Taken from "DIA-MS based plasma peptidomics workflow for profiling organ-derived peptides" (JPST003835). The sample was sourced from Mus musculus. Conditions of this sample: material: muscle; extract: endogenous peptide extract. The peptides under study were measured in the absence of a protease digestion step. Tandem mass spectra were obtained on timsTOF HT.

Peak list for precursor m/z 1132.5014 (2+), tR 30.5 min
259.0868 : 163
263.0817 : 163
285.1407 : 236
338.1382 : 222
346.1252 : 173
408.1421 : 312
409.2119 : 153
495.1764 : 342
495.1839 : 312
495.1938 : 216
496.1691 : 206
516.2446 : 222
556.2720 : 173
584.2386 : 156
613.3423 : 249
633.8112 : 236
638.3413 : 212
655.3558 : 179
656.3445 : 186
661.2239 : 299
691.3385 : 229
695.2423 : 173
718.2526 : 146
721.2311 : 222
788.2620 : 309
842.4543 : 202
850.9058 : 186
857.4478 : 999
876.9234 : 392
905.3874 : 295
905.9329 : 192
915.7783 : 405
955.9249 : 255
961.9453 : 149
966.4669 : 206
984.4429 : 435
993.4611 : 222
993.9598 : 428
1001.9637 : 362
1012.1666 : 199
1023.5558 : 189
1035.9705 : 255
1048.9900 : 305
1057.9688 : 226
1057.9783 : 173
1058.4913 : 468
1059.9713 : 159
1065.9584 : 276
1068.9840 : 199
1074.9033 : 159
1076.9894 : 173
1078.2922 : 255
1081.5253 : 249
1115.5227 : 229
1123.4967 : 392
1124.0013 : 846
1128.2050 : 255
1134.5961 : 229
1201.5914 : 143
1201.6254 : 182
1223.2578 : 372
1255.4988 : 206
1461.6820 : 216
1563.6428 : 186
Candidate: EPEVFVRPQDSIGDEASEEM - 90%
Modifications: none
Error: -3.0 ppm
Backbone bonds with an ion: 8 of 19
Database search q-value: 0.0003
Neutral mass: 2262.988 Da
Annotated peaks:
| m/z | ion |
|---|---|
| 857.45 | b7 |
| 1124.00 | prec-NH3^2 |
| 984.44 | b18-H2O^2 |
| 993.96 | b18^2 iso1 |
| 876.92 | b16-NH3^2 |
| 1123.50 | prec-H2O^2 |
| 495.18 | y4 |
| 408.14 | y3 |
| 1048.99 | b19-H2O^2 |
| 905.39 | y16^2 |
| 633.81 | b11-H2O^2 |
| 338.14 | b3-H2O |
| 993.46 | b18^2 |
| 1563.64 | y14 |
| 346.13 | internal-SEE |
| 695.24 | y6 |
| 1057.98 | b19^2 |